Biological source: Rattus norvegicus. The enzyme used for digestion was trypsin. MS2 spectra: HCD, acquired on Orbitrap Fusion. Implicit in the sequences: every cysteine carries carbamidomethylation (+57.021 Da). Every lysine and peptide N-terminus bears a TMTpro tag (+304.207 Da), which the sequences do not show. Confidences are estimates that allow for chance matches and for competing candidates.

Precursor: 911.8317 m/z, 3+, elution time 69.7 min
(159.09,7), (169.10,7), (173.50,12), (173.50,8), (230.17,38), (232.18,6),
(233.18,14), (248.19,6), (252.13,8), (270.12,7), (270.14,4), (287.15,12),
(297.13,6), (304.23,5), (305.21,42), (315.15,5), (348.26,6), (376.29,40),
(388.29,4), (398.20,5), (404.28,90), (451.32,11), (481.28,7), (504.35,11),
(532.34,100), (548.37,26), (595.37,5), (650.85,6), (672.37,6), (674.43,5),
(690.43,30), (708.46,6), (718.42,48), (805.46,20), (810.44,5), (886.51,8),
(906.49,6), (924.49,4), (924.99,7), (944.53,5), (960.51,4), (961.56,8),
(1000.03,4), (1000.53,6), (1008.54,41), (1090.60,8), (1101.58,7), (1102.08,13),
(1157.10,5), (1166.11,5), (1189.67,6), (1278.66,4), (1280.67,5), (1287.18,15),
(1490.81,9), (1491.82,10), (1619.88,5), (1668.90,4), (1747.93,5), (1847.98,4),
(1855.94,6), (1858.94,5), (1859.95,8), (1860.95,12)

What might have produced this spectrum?
VQWPATQQGMLVERPCPK (99%)

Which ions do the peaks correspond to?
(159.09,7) imm. W, (169.10,7) int PA, (173.50,12) ?, (173.50,8) ?, (230.17,38) ?, (232.18,6) ?,
(233.18,14) ?, (248.19,6) ?, (252.13,8) int PAT-H2O, (270.12,7) ?, (270.14,4) int PAT, (287.15,12) int QW-CO,
(297.13,6) ?, (304.23,5) ?, (305.21,42) cleaved tag, (315.15,5) int QW, (348.26,6) ?, (376.29,40) a1,
(388.29,4) ?, (398.20,5) int PATQ, (404.28,90) b1, (451.32,11) y1, (481.28,7) y5++, (504.35,11) a2,
(532.34,100) b2, (548.37,26) y2, (595.37,5) ?, (650.85,6) ?, (672.37,6) ?, (674.43,5) ?,
(690.43,30) a3, (708.46,6) ?, (718.42,48) b3, (805.46,20) y4, (810.44,5) ?, (886.51,8) b5,
(906.49,6) ?, (924.49,4) y13++, (924.99,7) y13++ 13C, (944.53,5) y5-NH3, (960.51,4) ?, (961.56,8) y5,
(1000.03,4) y15-NH3++, (1000.53,6) y15-NH3++ 13C, (1008.54,41) y15++, (1090.60,8) y6, (1101.58,7) y16++, (1102.08,13) y16++ 13C,
(1157.10,5) y17-NH3++, (1166.11,5) ?, (1189.67,6) y7, (1278.66,4) ?, (1280.67,5) ?, (1287.18,15) ?,
(1490.81,9) y10, (1491.82,10) y10 13C, (1619.88,5) ?, (1668.90,4) ?, (1747.93,5) ?, (1847.98,4) y13,
(1855.94,6) ?, (1858.94,5) ?, (1859.95,8) ?, (1860.95,12) ?

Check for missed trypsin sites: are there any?
Zero.